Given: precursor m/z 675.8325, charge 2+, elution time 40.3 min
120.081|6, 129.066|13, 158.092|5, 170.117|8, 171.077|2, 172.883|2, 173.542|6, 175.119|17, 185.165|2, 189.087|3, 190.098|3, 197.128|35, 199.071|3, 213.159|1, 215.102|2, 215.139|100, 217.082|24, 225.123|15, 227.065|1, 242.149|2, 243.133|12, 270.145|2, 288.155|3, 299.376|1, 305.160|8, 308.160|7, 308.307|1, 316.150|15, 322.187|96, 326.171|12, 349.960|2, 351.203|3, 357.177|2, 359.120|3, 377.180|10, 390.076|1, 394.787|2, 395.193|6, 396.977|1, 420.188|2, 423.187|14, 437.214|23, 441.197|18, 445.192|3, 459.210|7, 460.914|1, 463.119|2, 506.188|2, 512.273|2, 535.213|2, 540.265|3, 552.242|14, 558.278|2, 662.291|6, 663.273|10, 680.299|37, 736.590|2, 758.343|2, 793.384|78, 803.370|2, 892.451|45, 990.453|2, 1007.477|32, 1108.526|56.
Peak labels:
175.119: y1 +R
322.187: y2 +F
437.214: y3 +D
552.242: y4 +D
680.299: y5 +Q
793.384: y6 +L
892.451: y7 +V
1007.477: y8 +D
1108.526: y9 +T
243.133: b2 +EI
459.210: b4 +TD
558.278: b5 +V
158.092: y1-NH3
305.160: y2-NH3
420.188: y3-NH3
535.213: y4-NH3
662.291: y5-H2O
663.273: y5-NH3
990.453: y8-NH3
225.123: b2-H2O
326.171: b3-H2O
441.197: b4-H2O
540.265: b5-H2O
215.139: a2
185.165: internal VL-CO
189.087: internal TD-CO
199.071: internal TD-H2O
213.159: internal VL
215.102: internal DV
217.082: internal TD
242.149: internal LQ
316.150: internal TDV
357.177: internal LQD
359.120: internal QDD
506.188: internal QDDF
120.081: immonium F
Possible peptides:
1) EITDVLQDDFR [very strong]
Chemical formula: C58H91N15O22 | Monoisotopic mass: 1349.6463 Da | Explained intensity: 83% | Bond coverage: 9 of 10 | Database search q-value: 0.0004 | Precursor neutral mass: 1349.650 Da | Order not shown by the fragments: E1-I2

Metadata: Digested with trypsin. The instrument used was Orbitrap Fusion.